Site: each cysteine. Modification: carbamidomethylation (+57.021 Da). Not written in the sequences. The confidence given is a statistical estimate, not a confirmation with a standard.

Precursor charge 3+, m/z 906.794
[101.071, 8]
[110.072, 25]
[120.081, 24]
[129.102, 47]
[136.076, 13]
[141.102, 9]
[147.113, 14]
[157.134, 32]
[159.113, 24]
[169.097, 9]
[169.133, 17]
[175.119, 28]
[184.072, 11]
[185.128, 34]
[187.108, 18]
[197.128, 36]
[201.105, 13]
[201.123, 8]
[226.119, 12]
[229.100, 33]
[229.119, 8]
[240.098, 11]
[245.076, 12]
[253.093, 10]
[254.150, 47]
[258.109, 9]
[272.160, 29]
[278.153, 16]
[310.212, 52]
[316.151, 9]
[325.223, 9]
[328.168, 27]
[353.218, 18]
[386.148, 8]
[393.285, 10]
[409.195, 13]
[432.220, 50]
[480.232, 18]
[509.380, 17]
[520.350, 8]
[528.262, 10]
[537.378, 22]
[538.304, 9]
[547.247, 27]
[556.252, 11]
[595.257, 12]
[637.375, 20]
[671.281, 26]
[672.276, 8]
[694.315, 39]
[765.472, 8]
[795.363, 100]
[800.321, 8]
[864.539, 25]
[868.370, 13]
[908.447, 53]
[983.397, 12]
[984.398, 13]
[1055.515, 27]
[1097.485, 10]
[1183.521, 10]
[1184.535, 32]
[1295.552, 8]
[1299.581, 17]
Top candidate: KVPVLPMVPAGCGLDEFITFDQER [0.99]
Monoisotopic mass: 2717.3557 Da
Explained intensity: 47%
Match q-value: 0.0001
Protein: Acetolactate synthase (NCU07982, V5INN6)
Protein positions: 648-671
Organism: Neurospora crassa
Measured neutral mass: 2717.360 Da
Stretches of unproven order: K1-P3, V4-L5, P6-M7, P9-L14, D15-E16, Q22-E23
Assignments:
101.071	immonium Q
120.081	immonium F
175.119	y1
226.119	internal PAG
310.212	internal PVL
325.223	b3
328.168	internal PMV
386.148	internal PAGC
432.220	y3
509.380	a5
520.350	b5-NH3
528.262	y8++
537.378	b5
538.304	internal PVLPM
547.247	y4
556.252	internal PAGCGL
637.375	internal PVLPMV
694.315	y5
765.472	b7
795.363	y6
864.539	b8
908.447	y7
1055.515	y8
1299.581	y10

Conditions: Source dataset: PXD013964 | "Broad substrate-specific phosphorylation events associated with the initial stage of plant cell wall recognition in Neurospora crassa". The origin of the sample is Neurospora crassa. Sample conditions: strain: FGSC 2489; genotype: wild type; medium: Vogel's salts, pre-grown on 2% sucrose; treatment: glucomannodextrins; dose: 2 mM; time: 2 minute. Digest: trypsin. The data come from Q Exactive.